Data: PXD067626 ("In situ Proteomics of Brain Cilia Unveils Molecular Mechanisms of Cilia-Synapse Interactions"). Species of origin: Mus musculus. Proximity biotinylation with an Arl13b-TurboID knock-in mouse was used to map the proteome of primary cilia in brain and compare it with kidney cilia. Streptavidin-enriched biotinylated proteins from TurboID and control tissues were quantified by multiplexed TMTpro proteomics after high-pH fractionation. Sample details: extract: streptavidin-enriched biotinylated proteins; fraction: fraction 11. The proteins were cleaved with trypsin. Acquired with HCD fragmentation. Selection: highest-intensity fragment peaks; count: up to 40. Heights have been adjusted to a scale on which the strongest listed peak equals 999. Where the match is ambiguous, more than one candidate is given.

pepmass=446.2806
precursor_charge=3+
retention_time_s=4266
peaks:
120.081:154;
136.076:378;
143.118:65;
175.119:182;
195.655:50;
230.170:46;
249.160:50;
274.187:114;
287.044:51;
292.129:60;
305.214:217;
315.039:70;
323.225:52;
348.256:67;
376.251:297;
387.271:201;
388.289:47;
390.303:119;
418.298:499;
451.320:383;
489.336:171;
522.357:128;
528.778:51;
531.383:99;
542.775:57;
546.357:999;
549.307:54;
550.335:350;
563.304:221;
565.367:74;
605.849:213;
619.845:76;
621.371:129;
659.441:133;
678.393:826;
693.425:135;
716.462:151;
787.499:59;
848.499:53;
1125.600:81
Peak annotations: 136.08 is immonium Y; 175.12 is y1; 274.19 is y2; 292.13 is internal GAY; 305.21 is cleaved tag; 348.26 is a1; 376.25 is b1; 387.27 is y3; 489.34 is b2; 546.36 is b3; 550.34 is y4; 621.37 is y5; 659.44 is b4; 678.39 is y6; 716.46 is b5; 787.50 is b6; 848.50 is y8
Rank 1: [TMTpro]-AIGIGAYLVR
Estimated confidence: 0.50
Other candidates: [TMTpro]-ALGIGAYLVR (0.50)
Observed mass: 1335.820 Da